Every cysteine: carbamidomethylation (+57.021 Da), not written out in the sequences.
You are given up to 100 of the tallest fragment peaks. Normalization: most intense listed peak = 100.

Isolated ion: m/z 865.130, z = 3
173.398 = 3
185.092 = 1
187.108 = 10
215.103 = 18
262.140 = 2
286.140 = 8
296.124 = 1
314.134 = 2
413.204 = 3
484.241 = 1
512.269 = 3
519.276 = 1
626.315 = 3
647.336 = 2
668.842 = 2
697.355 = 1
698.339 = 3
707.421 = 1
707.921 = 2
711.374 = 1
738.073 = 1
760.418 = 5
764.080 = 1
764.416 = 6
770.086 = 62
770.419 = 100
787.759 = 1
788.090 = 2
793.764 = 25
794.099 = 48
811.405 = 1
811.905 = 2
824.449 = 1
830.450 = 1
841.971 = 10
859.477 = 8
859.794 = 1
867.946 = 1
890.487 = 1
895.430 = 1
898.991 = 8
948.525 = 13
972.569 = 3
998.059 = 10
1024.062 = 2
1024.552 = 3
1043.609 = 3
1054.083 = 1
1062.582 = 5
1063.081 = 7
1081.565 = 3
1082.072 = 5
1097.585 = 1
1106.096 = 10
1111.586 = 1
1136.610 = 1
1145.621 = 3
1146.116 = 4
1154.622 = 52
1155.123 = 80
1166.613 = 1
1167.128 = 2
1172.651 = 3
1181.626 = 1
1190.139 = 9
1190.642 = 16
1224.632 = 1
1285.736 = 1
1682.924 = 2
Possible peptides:
1. DVAPSEVVNPGDKIEALVLQKEDK [99%]
Mods: none
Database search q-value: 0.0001
From protein: 30S ribosomal protein S1 (rpsA, A0A0D8FSJ1)
Position in protein: 80-103
Species: Ferrimicrobium acidiphilum
Order not shown by the fragments: D1-V2, P10-D12, K21-E22, D23-K24
What each peak is: a2 (187.11), b2 (215.10), y2 (262.14), b3 (286.14), internal PSE-18 (296.12), internal PSE (314.13), internal PSEV (413.20), internal PSEVV (512.27), y4 (519.28), internal PSEVVN (626.32), y5 (647.34), b7 (698.34), y12^2 (707.42), y12^2 13C (707.92), b14^2 (711.37), y6 (760.42), y21^3 (770.09), y21^3 13C (770.42), y22^3 (793.76), y22^3 13C (794.10), b16^2 (811.41), b16^2 13C (811.91), y15^2 (841.97), b17^2 (867.95), y16^2 (898.99), y17^2 (948.53), y8 (972.57), y18^2 (998.06), y9 (1043.61), y19^2 (1062.58), y19^2 13C (1063.08), y20-17^2 (1097.59), y20^2 (1106.10), y21-18^2 (1145.62), y21-17^2 (1146.12), y21^2 (1154.62), y21^2 13C (1155.12), b22^2 (1166.61), y10 (1172.65), y22-17^2 (1181.63), y22^2 (1190.14), y22^2 13C (1190.64), y11 (1285.74), y15 (1682.92)

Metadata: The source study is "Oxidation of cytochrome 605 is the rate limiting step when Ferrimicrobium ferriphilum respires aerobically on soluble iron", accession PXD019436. The sample comes from Ferrimicrobium acidiphilum DSM 19497. The sample: run type: fraction series; strain: DSM 19497; material: cells; fraction: basic reverse phase fraction 09. Proteins were digested with trypsin. Note that the data were acquired on Orbitrap Fusion with HCD fragmentation.